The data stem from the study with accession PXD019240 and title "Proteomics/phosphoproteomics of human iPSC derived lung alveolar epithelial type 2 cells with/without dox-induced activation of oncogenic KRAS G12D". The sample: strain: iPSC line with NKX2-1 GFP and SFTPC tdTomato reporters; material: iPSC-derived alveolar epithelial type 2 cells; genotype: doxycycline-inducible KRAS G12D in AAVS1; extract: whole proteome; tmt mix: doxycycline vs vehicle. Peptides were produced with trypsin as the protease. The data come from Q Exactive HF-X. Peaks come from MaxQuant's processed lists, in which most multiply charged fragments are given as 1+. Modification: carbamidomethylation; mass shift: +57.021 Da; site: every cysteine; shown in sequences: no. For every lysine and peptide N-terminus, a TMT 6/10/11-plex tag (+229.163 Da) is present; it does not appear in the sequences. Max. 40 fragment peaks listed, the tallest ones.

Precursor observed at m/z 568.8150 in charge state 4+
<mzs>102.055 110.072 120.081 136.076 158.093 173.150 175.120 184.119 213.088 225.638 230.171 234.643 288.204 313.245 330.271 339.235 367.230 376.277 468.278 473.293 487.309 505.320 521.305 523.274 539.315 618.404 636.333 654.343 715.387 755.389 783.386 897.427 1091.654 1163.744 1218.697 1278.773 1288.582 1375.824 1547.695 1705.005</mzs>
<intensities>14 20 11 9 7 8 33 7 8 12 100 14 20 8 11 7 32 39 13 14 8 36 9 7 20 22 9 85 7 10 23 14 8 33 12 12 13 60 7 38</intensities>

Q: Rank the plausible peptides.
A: HTADENPDKSTLEK
Posterior probability: 99%
Competing matches: nothing close

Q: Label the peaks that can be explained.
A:
| m/z | ion |
|---|---|
| 376.277 | y1 +K |
| 505.320 | y2 +E |
| 618.404 | y3 +L |
| 1163.744 | y6 +KST |
| 1278.773 | y7 +D |
| 1375.824 | y8 +P |
| 367.230 | b1 +H |
| 184.119 | b1++ |
| 468.278 | b2 +T |
| 234.643 | b2++ |
| 539.315 | b3 +A |
| 654.343 | b4 +D |
| 783.386 | b5 +E |
| 897.427 | b6 +N |
| 487.309 | y2-H2O |
| 225.638 | b2-H2O++ |
| 521.305 | b3-H2O |
| 636.333 | b4-H2O |
| 339.235 | a1 |
| 755.389 | a5 |
| 213.088 | int PD |
| 473.293 | int DK |
| 102.055 | immonium E |
| 110.072 | immonium H |
| 230.171 | tag ion |

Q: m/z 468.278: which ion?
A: The peak at m/z 468.278 belongs to b2, i.e. the first 2 residues (HT), charge 1+.

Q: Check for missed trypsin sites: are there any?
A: Yes; the enzyme missed 1, after K9.

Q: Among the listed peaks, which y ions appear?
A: y1, y2, y3, y6, y7 and y8.

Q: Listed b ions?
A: b1, b2, b3, b4, b5 and b6.